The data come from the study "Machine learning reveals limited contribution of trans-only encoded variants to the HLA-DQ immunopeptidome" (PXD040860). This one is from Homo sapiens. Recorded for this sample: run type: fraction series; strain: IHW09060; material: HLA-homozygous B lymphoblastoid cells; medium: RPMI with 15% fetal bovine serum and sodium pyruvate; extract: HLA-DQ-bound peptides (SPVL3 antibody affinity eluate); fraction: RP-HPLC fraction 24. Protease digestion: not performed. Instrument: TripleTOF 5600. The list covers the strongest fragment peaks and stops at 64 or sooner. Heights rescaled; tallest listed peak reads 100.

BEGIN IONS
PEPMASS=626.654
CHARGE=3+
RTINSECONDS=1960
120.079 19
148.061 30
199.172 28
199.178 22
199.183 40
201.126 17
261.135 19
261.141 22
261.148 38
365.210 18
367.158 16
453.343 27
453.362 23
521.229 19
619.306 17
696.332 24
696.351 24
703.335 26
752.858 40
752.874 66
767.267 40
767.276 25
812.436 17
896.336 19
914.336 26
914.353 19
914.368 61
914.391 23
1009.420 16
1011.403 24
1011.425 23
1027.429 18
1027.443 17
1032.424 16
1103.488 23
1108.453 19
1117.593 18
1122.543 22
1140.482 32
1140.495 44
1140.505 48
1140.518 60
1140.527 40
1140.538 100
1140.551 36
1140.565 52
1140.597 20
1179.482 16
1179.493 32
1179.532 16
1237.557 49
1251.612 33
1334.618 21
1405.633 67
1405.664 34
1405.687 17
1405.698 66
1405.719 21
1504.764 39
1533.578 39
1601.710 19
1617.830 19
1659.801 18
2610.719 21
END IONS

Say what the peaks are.
| m/z | ion |
|---|---|
| 120.079 | imm F |
| 148.061 | y1 |
| 199.178 | a2 |
| 261.141 | y2 |
| 619.306 | b11++ |
| 703.335 | b13++ |
| 752.858 | y14++ |
| 752.874 | b14++ |
| 1122.543 | b10-H2O |
| 1140.518 | b10 |
| 1237.557 | b11 |
| 1334.618 | b12 |
| 1405.664 | b13 |
| 1504.764 | b14 |
| 1617.830 | b15 |

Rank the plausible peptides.
IIFPNHACEDPPAVLLE
Reliability: confident

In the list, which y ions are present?
y1, y2 and y14.